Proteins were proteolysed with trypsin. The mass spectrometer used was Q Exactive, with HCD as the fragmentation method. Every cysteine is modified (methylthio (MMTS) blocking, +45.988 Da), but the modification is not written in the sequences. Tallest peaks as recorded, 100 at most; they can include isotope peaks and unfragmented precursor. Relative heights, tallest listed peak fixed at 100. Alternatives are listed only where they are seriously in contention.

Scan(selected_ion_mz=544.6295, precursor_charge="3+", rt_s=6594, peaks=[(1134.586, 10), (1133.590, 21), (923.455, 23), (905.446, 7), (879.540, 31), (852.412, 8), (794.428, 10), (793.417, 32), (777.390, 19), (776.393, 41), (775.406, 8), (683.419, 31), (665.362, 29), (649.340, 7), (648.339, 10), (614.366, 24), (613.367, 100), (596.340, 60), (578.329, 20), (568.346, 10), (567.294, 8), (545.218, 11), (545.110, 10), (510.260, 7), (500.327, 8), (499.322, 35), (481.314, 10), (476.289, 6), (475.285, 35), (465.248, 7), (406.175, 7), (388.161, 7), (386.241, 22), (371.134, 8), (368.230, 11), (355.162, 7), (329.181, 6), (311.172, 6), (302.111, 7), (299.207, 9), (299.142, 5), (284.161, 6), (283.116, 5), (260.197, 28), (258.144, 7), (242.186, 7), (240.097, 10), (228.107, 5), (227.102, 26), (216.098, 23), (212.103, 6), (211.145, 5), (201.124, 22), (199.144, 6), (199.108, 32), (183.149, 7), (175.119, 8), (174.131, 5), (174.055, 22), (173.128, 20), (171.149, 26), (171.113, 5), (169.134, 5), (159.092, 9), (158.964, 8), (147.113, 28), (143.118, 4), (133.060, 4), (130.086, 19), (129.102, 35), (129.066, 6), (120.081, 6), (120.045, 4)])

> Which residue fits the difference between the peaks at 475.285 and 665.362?
Gap: 190.077 | Match: tryptophan (W) with oxidation to kynurenine | Residue mass: 190.074

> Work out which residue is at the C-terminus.
Lysine (K).

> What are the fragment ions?
ion	m/z
y1	147.113
y2	260.197
y4	475.285
y5	665.362
y6	793.417
y8^2+	510.260
b3	299.207
b4	386.241
b5	499.322
b6	613.367
y1-18	129.102
y1-17	130.086
y2-18	242.186
y5-17	648.339
y6-18	775.406
y6-17	776.393
y7-17	905.446
b4-18	368.230
b5-18	481.314
b6-17	596.340
internal-GI-28	143.118
internal-GI	171.113
internal-IS-28	173.128
internal-PE-28	199.108
internal-IS	201.124
internal-NP	212.103
internal-SQ	216.098
internal-PE	227.102
internal-GIS	258.144
internal-SQL-18	311.172
internal-SQL	329.181
internal-PEQ	355.162
internal-QW(kyn)S-18	388.161
internal-QW(kyn)S	406.175
W immonium	159.092
internal-IS-28 isotope	174.131
internal-PE isotope	228.107
y4 isotope	476.289
b5 isotope	500.327
b6 isotope	614.366
y5-17 isotope	649.340
y6-17 isotope	777.390
y6 isotope	794.428

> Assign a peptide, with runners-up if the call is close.
KGISLNPEQW(kyn)SQLK [0.90]

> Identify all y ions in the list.
y1, y2, y4, y5, y6 and y8.